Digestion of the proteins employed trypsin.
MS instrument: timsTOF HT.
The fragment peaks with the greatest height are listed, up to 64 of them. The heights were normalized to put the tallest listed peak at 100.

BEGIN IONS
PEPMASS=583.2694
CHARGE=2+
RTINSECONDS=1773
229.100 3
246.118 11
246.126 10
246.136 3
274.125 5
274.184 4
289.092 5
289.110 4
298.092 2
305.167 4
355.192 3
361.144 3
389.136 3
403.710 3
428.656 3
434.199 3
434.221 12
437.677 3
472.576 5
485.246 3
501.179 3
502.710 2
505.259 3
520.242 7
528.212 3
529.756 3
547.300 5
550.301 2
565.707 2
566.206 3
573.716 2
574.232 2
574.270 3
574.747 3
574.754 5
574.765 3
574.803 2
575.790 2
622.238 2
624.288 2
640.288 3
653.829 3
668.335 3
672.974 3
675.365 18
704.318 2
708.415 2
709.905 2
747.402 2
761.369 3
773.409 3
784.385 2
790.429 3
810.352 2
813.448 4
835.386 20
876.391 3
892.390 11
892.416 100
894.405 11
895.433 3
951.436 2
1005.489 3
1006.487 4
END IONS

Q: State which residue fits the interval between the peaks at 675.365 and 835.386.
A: Gap of 160.021 observed, consistent with residue mass 160.031 for cysteine (C) with carbamidomethylation.

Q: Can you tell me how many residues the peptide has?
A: Peptide length = 9 residues.

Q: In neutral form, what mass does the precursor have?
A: 1164.524 Da, found by subtracting 1.00728 from the m/z and multiplying the difference by 2.

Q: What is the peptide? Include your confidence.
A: C[+57.0215]IGC[+57.0215]QIC[+57.0215]VR (firm)

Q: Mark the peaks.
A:
ion	m/z
y2	274.184
y3	434.221
y4	547.300
y5	675.365
y6	835.386
y7	892.416
y8	1005.489
b2	274.125
a2	246.126
p-H2O++	574.270
p-NH3++	574.754